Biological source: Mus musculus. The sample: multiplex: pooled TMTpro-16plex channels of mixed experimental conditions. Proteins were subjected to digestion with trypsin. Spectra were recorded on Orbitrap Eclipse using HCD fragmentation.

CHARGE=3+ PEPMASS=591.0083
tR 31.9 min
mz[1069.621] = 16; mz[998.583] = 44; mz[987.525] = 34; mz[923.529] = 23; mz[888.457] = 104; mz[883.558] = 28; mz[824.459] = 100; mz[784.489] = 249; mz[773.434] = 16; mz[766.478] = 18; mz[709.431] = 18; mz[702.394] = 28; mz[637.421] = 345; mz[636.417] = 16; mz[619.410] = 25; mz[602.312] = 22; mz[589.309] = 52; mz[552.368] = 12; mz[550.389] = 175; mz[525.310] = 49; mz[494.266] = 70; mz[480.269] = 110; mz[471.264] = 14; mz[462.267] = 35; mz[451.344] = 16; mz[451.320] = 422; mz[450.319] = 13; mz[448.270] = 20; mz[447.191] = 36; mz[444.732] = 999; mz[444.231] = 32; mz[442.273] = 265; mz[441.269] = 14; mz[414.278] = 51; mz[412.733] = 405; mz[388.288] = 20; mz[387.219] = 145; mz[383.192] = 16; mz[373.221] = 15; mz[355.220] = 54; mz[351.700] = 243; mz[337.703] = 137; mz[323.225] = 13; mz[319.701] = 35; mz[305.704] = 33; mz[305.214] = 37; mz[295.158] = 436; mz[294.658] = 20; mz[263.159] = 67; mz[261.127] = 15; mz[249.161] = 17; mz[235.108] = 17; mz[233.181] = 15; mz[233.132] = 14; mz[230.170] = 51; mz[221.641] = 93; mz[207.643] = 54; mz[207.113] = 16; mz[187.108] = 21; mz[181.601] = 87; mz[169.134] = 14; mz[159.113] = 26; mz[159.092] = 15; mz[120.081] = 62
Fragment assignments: 120.081 -> imm(F); 159.113 -> int(SV-CO); 187.108 -> int(SV); 207.113 -> int(FS-CO); 221.641 -> b1++; 233.132 -> int(M[Oxidation]L-CO); 235.108 -> int(FS); 261.127 -> int(M[Oxidation]L); 295.158 -> b2++; 305.214 -> tag ion; 351.700 -> b3++; 387.219 -> b4++; 414.278 -> a1; 442.273 -> b1; 444.732 -> b5++; 447.191 -> int(M[Oxidation]LAD); 451.320 -> y1; 494.266 -> b6++; 525.310 -> b2-CH4SO; 550.389 -> y2; 589.309 -> b2; 602.312 -> b8-H2O++; 619.410 -> y3-H2O; 637.421 -> y3; 702.394 -> b3; 709.431 -> b4-CH4SO; 766.478 -> y4-H2O; 773.434 -> b4; 784.489 -> y4; 824.459 -> b5-CH4SO; 883.558 -> y5; 888.457 -> b5; 923.529 -> b6-CH4SO; 987.525 -> b6; 998.583 -> y6; 1069.621 -> y7
ID: [TMTpro]-HM[Oxidation]LADVFSVK[TMTpro]
Chance of being right: 0.99
Lower-ranked matches: none found
Elemental formula: C68[13C]14H133N15[15N]4O21S
Monoisotopic mass: 1769.9995 Da
Mass error: +2.0 ppm
Share of listed intensity explained: 76%
Bonds covered: 9 of 9
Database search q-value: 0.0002
Protein match: Translin-associated protein X (Tsnax, Q9QZE7)
Measured neutral mass: 1770.003 Da
Order taken from the database: none